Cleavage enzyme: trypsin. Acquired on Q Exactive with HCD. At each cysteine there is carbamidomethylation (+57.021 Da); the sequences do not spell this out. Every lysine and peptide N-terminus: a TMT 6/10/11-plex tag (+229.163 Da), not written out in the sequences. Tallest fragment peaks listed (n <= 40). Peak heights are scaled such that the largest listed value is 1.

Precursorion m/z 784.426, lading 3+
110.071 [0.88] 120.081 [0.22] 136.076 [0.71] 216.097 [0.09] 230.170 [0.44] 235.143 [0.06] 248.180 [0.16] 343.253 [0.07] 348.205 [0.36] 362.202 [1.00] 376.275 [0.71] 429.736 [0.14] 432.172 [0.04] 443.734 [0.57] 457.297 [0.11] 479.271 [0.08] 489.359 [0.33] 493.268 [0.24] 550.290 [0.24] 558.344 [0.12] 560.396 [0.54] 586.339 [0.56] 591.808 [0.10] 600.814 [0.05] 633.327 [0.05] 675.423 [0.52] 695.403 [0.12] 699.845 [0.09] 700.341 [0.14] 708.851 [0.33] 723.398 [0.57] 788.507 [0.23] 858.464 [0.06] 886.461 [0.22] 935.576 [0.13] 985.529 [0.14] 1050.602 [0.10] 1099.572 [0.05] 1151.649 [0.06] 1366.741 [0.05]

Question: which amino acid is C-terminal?
Lysine (K)

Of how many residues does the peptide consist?
It has 16 residues.

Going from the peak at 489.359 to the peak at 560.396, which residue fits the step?
The residue matching the gap of 71.037 is alanine (A), residue mass 71.037.

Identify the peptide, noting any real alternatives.
LNEHYVNTTDFLDAIK [secure]

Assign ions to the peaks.
mz,ion
376.275,y1+
489.359,y2+
560.396,y3+
675.423,y4+
788.507,y5+
935.576,y6+
1050.602,y7+
1151.649,y8+
1366.741,y10+
343.253,b1+
457.297,b2+
586.339,b3+
723.398,b4+
362.202,b4++
886.461,b5+
443.734,b5++
985.529,b6+
493.268,b6++
1099.572,b7+
550.290,b7++
600.814,b8++
708.851,b10++
591.808,b8-H2O++
699.845,b10-H2O++
700.341,b10-NH3++
558.344,a3+
695.403,a4+
858.464,a5+
216.097,internal NT
432.172,internal NTTD
110.071,H immonium
120.081,F immonium
136.076,Y immonium
230.170,whole tag

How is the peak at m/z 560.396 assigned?
For m/z 560.396, the assignment is y3+: the last 3 residues (AIK), charge 1+.

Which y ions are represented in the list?
y1, y2, y3, y4, y5, y6, y7, y8 and y10.

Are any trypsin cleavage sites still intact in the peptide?
No.

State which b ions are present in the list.
b1, b2, b3, b4, b5, b6, b7, b8 and b10.